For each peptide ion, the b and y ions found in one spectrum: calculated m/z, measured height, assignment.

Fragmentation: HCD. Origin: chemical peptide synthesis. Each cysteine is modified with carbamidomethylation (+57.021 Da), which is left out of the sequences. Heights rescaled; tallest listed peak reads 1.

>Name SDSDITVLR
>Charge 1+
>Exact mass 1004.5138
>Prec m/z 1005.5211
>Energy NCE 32
Product m/z    INTENSITY      Annotation
============================================
175.119        0.40           y1
203.066        0.05           b2
288.203        0.07           y2
290.098        0.03           b3
387.271        0.06           y3
405.125        0.25           b4
488.319        0.09           y4
518.209        0.12           b5
601.403        0.98           y5
619.257        0.16           b6
716.430        0.04           y6
718.325        0.07           b7
803.462        1.00           y7
831.409        0.04           b8

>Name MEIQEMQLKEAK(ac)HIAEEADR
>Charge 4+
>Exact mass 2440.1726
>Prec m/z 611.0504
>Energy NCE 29
Product m/z    INTENSITY      Annotation
============================================
175.119        0.10           y1
261.090        0.56           b2
361.183        0.03           y3
374.174        0.05           b3
470.728        0.10           y8^2
490.226        0.05           y4
502.233        0.02           b4
517.942        0.01           y13^3
546.937        0.01           b13^3
555.781        0.04           y9^2
560.629        0.01           y14^3
591.299        0.06           y10^2
604.309        0.11           y15^3
619.268        0.12           y5
631.276        0.02           b5
647.323        0.29           y16^3
655.820        0.09           y11^2
690.009        0.46           y17^3
690.305        0.62           y6
719.868        0.15           y12^2
727.704        1.00           y18^3
770.718        0.42           y19^3
776.410        0.14           y13^2
803.389        0.19           y7
840.439        0.10           y14^2
905.959        0.19           y15^2
940.448        0.09           y8
970.481        0.29           y16^2
1034.510       0.06           y17^2
1110.554       0.02           y9
1181.591       0.01           y10

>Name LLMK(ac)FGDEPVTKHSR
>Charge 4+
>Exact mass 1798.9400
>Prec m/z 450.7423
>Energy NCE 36
Product m/z    INTENSITY      Annotation
============================================
175.119        0.16           y1
200.109        0.05           y3^2
227.175        0.43           b2
262.151        0.26           y2
264.156        0.04           y4^2
275.496        0.09           y7^3
314.680        0.19           y5^2
358.216        0.06           b3
364.214        0.10           y6^2
399.210        0.64           y3
412.741        0.87           y7^2
477.262        0.06           y8^2
527.305        0.36           y4
528.321        0.19           b4
534.775        0.05           y9^2
563.286        0.23           y10^2
628.353        1.00           y5
636.820        0.13           y11^2
637.328        0.06           b11^2
675.390        0.02           b5
721.873        0.02           y12^2
727.421        0.35           y6
824.474        0.64           y7
953.516        0.06           y8
1068.543       0.02           y9
1125.565       0.08           y10

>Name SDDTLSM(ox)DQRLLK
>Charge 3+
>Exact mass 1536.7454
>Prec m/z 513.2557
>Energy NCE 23
Product m/z    INTENSITY      Annotation
============================================
147.113        0.03           y1
203.066        0.31           b2
318.093        0.10           b3
329.224        0.03           y5^2
419.141        0.05           b4
460.255        0.02           y7^2
503.771        0.28           y8^2
532.225        0.01           b5
560.313        0.30           y9^2
610.837        0.29           y10^2
657.441        0.01           y5
668.350        1.00           y11^2
725.864        0.19           y12^2

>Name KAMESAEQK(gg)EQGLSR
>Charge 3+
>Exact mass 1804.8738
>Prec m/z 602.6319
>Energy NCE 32
Product m/z    INTENSITY      Annotation
============================================
175.119        0.15           y1
200.139        0.13           b2
262.151        0.36           y2
331.180        0.07           b3
375.235        0.09           y3
432.257        0.71           y4
460.222        0.10           b4
466.251        0.11           y7^2
530.281        0.03           y8^2
547.254        0.08           b5
559.269        0.19           b9^2
560.315        0.83           y5
594.802        0.03           y9^2
618.292        0.20           b6
630.321        0.04           y10^2
673.837        0.10           y11^2
689.358        1.00           y6
738.358        0.07           y12^2
747.334        0.34           b7
803.878        0.08           y13^2
839.397        0.07           y14^2
875.393        0.30           b8
931.496        0.31           y7
1059.554       0.11           y8
1117.531       0.03           b9
1188.597       0.07           y9

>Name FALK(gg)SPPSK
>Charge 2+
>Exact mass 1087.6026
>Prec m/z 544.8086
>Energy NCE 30
Product m/z    INTENSITY      Annotation
============================================
147.113        0.16           y1
219.113        0.75           b2
234.145        0.08           y2
258.145        0.05           y5^2
331.198        0.22           y3
332.197        0.10           b3
379.214        0.11           y6^2
379.713        0.04           b6^2
428.250        1.00           y4
435.756        0.88           y7^2
471.274        0.30           y8^2
515.282        0.92           y5
574.335        0.15           b4
661.367        0.16           b5
757.420        0.73           y6
758.420        0.20           b6
870.504        0.72           y7
941.541        0.24           y8